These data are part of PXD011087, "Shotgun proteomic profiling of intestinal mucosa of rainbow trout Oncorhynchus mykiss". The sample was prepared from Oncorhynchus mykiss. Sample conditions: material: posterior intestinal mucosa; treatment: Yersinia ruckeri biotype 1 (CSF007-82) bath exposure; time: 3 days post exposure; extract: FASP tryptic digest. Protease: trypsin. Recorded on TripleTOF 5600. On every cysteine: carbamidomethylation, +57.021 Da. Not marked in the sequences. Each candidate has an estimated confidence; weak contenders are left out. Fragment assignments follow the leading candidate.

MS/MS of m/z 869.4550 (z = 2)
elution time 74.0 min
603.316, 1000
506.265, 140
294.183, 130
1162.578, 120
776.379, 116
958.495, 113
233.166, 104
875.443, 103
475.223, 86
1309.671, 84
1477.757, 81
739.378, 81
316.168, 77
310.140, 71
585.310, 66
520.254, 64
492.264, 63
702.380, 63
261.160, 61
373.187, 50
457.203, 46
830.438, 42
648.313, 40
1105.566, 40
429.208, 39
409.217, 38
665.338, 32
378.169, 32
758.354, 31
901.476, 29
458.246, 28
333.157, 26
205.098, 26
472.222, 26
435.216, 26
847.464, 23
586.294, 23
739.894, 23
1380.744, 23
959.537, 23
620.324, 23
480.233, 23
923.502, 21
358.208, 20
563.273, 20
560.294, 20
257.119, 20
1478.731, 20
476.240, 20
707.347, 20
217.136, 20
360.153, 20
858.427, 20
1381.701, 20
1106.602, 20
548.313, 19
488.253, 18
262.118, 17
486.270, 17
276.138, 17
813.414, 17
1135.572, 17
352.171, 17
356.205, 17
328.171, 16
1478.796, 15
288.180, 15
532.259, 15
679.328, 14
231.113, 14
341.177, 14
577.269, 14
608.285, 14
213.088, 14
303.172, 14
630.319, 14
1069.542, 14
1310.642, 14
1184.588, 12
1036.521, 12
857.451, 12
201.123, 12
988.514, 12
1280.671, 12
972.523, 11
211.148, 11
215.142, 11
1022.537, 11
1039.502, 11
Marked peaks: [(294.183, "y2"), (506.265, "y4"), (603.316, "y5"), (702.380, "y6"), (830.438, "y7"), (901.476, "y8"), (958.495, "y9"), (1105.566, "y10"), (1162.578, "y11"), (1309.671, "y12"), (1477.757, "y14"), (739.378, "y14++"), (261.160, "b2"), (358.208, "b3"), (1036.521, "b10"), (1135.572, "b11"), (488.253, "y4-H2O"), (585.310, "y5-H2O"), (586.294, "y5-NH3"), (813.414, "y7-NH3"), (233.166, "a2"), (205.098, "int FG"), (213.088, "int PD"), (262.118, "int GFG"), (310.140, "int PPD"), (333.157, "int GFGA"), (360.153, "int PDF"), (373.187, "int PAFG"), (520.254, "int PAFGF")]
Interpretation: LFPAFGFGAQVPPDFK
Reliability: almost certain, 99%
Other candidates: none found
Modifications: none
Formula: C87H120N18O20
Error: +1.6 ppm
Share of listed intensity explained: 62%
Cleavages seen: 12 of 15
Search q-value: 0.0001
Order taken from the database: L1-F2, P13-D14, F15-K16